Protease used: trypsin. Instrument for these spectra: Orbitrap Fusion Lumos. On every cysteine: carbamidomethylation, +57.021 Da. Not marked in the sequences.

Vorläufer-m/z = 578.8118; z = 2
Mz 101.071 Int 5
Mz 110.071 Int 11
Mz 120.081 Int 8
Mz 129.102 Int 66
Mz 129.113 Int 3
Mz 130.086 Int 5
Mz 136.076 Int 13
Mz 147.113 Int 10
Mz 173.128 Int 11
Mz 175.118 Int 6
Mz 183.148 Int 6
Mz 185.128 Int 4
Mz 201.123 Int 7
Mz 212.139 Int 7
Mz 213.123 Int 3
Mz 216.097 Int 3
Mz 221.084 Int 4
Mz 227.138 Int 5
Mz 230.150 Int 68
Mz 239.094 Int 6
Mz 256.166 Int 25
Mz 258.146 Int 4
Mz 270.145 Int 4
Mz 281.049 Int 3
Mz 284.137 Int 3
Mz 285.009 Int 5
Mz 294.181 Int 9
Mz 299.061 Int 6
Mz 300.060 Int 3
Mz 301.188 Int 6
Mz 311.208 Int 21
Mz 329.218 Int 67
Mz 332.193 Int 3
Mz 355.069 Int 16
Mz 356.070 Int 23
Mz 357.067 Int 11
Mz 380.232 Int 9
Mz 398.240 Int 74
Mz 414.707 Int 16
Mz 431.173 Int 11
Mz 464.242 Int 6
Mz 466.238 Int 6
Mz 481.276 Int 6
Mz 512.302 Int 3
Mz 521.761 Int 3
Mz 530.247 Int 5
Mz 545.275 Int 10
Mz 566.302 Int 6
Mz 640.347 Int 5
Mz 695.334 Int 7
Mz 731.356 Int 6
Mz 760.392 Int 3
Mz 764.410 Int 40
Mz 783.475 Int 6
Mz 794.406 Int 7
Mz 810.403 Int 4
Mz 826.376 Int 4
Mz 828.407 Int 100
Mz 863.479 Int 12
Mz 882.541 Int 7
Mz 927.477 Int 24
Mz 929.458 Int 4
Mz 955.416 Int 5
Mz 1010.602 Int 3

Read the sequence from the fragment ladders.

Precursor m/z 578.8118 at 2+ works out to 1155.609 Da neutral mass.

y ladder (C-terminus first), start = water + proton (19.018):
y1 147.113: +128.095 = K
y3 301.188: +154.075 = a gap that fits G + P (order open)
y4 398.240: +97.052 = P
y5 545.275: +147.035 = M(+15.99)
y6 731.356: +186.081 = W
y7 828.407: +97.051 = P
y8 927.477: +99.070 = V
What is left from the last y ion to MH+: 229.14 = a gap that fits K + T (order open)

b ladder, starting at 1.007 for a proton, read from the N-terminus:
b2 230.150: +229.143 = a gap that fits K + T (order open)
b3 329.218: +99.068 = V

So far the sequence reads {229.143}VPWM[Oxidation]P{154.075}K, with masses in place of the unread parts.

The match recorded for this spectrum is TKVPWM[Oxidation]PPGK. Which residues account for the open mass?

229.143: TK, 229.143 by calculation
154.075: PG, 154.074 by calculation
Its calculated mass is 1155.611 Da, and the precursor gives 1155.609.

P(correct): 0.99
Ion assignments: y1-H2O 129.102, y1-NH3 130.086, y1 147.113, b2-H2O 212.139, b2-NH3 213.123, b2 230.150, internal PW 284.137, y3 301.188, b3-H2O 311.208, b3 329.218, y4-H2O 380.232, y4 398.240, y7^2 414.707, internal PWM[Oxidation] 431.173, y8^2 464.242, y5-CH4SO 481.276, y5 545.275, y6 731.356, y7-CH4SO 764.410, y7 828.407, y8-CH4SO 863.479, y8 927.477